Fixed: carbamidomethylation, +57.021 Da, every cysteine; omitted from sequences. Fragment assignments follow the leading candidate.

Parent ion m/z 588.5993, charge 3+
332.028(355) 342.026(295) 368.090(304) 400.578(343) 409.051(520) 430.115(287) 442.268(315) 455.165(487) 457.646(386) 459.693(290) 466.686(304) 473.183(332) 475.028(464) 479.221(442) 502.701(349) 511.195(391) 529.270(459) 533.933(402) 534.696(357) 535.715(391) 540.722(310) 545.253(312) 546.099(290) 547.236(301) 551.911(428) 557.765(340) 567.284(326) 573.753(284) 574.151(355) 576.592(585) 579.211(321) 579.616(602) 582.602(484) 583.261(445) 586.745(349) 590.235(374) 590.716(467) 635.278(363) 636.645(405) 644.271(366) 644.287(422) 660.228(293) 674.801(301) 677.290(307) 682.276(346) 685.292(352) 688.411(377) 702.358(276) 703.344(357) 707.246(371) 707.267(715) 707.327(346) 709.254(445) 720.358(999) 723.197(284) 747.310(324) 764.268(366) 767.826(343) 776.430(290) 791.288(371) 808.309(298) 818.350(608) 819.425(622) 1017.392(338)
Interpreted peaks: 473.183 -> b8 2+, 479.221 -> y4, 529.270 -> y9 2+, 582.602 -> precursor-H2O 3+, 586.745 -> b10 2+, 685.292 -> b12-NH3 2+, 702.358 -> y6-H2O, 703.344 -> y6-NH3, 707.267 -> b6, 720.358 -> y6, 767.826 -> y13 2+, 791.288 -> b7-NH3, 808.309 -> b7, 818.350 -> y14 2+, 819.425 -> y7
Candidate: KTDCSDTHVQLTCAK
Confidence: 0.99
Modified residues: only the fixed ones
Error: -12.3 ppm
Share of listed intensity explained: 28%
Backbone bonds with an ion: 8 of 14
Measured neutral mass: 1762.776 Da

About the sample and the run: Conditions of this sample: organism: Macaca fascicularis; material: sperm. Proteins were cut into peptides with trypsin. Instrument used: timsTOF Pro.